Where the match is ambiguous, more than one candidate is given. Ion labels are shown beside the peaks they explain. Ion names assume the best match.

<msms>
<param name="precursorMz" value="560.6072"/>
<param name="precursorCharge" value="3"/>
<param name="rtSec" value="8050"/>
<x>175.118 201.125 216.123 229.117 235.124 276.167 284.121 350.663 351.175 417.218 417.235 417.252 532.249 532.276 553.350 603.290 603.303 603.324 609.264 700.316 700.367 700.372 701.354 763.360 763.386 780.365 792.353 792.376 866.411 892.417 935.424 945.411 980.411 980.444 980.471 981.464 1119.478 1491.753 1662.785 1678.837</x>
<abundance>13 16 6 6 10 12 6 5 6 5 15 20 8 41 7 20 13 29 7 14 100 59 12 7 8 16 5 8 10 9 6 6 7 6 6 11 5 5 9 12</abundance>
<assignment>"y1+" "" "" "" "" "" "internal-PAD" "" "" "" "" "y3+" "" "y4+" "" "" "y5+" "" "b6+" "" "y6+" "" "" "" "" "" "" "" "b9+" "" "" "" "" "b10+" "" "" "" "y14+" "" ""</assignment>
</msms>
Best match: TSPHEGLSGNPADLER (prob. 99%)
Chemical formula: C69H110N22O27; Error: +5.2 ppm; Backbone bonds with an ion: 8 of 15; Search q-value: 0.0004; Residues the ladder does not order: T1-S2, P3-G6, L7-G9, L14-E15

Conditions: Material from Xenopus laevis was analysed. The proteins had been digested by trypsin.